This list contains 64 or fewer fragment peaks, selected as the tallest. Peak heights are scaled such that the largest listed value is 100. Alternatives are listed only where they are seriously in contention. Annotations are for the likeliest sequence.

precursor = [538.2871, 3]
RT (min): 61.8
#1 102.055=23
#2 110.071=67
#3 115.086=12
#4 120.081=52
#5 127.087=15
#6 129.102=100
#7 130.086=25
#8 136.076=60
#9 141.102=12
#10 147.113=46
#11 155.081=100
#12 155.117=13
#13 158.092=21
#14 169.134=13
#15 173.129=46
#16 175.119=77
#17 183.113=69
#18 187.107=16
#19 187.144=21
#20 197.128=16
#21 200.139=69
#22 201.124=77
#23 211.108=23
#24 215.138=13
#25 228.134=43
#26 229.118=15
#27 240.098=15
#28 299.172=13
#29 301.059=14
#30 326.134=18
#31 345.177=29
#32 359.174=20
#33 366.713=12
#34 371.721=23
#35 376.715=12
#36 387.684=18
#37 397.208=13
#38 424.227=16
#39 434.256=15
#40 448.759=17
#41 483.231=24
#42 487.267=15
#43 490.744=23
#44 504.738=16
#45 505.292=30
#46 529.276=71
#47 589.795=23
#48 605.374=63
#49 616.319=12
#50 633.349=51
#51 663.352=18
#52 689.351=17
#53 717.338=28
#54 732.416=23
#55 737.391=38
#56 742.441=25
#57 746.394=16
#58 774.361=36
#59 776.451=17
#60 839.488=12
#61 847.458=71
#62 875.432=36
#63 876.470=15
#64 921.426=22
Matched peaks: imm(H) = 110.071, imm(F) = 120.081, a2+ = 155.081, y1-NH3+ = 158.092, y1+ = 175.119, b7++ = 359.174, y6++ = 371.721, b8++ = 387.684, y8++ = 448.759, b5+ = 483.231, b10++ = 504.738, b12++ = 589.795, y5+ = 605.374, a7+ = 689.351, b7+ = 717.338, y6+ = 742.441, b8+ = 774.361, y7+ = 839.488
Top hit: [-17.0265]-QASGRPHGPHGLFLR
Certainty: confident
Mods: cyclisation to pyroglutamate on the N-terminus
Precursor mass error: +0.8 ppm
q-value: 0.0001
From protein: GPI-anchor transamidase component GPAA1 (Gpaa1, Q9WTK3)
Protein's organism: Mus musculus
Precursor neutral mass: 1611.839 Da
Order not fixed by the main ion series: Q1-R5, P6-H7, G11-L12, F13-L14

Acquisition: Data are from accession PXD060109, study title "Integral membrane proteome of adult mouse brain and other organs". The sample originates from Mus musculus. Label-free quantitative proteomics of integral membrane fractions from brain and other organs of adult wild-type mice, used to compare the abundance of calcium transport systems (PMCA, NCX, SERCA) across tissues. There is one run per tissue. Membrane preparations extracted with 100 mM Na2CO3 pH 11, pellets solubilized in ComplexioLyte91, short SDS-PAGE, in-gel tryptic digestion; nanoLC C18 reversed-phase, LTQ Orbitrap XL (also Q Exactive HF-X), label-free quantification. The protein sample was treated with trypsin for digestion.